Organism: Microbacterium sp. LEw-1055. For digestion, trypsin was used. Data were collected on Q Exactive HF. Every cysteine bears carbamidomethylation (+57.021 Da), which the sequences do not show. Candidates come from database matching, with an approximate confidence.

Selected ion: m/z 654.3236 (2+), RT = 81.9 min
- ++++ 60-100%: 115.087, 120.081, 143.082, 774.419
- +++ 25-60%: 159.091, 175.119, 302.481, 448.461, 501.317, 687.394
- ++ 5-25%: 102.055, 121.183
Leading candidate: AAEDFSWAAIAR, highly likely, 90%
Error: +1.6 ppm
Backbone bonds with an ion: 5 of 11
Precursor neutral mass: 1306.633 Da
Explained peaks: 102.055 imm(E), 115.087 a2, 120.081 imm(F), 143.082 b2, 159.091 imm(W), 175.119 y1, 501.317 y5, 687.394 y6, 774.419 y7